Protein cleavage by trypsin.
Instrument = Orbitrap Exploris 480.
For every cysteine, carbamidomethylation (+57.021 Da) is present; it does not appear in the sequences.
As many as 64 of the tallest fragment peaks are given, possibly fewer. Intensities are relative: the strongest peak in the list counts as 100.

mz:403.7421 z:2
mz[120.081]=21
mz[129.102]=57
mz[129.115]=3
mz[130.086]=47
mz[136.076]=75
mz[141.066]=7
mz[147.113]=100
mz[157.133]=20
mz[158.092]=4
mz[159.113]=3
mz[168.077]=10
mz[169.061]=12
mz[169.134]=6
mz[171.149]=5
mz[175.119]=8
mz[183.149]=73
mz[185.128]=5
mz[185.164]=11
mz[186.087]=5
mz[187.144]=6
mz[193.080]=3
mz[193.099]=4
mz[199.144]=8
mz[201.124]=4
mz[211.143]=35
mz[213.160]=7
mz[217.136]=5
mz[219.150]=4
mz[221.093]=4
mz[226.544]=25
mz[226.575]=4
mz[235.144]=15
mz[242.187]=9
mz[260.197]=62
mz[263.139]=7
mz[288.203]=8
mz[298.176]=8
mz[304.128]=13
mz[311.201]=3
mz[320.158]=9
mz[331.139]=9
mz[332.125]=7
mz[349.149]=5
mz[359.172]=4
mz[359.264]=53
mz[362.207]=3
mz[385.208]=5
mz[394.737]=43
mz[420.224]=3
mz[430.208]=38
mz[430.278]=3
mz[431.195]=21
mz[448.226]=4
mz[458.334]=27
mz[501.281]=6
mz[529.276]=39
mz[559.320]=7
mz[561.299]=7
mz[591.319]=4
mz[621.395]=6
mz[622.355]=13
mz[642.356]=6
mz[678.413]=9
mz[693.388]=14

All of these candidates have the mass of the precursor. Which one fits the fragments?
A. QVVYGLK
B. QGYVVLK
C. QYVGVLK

Final answer: B, QGYVVLK. Matches among the b and y ions: 3 for A, 9 for B and 5 for C.

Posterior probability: 99%
Peak labels: 129.10 y1-H2O | 130.09 y1-NH3 | 136.08 imm(Y) | 147.11 y1 | 158.09 a2 | 168.08 b2-H2O | 169.06 b2-NH3 | 171.15 internal VV-CO | 185.16 internal VL-CO | 186.09 b2 | 199.14 internal VV | 213.16 internal VL | 221.09 internal GY | 235.14 internal YV-CO | 242.19 y2-H2O | 260.20 y2 | 263.14 internal YV | 311.20 y5++ | 320.16 internal GYV | 331.14 b3-H2O | 332.13 b3-NH3 | 349.15 b3 | 359.26 y3 | 362.21 internal YVV | 394.74 parent-H2O++ | 430.21 b4-H2O | 431.20 b4-NH3 | 458.33 y4 | 529.28 b5-H2O | 621.40 y5 | 642.36 b6-H2O | 678.41 y6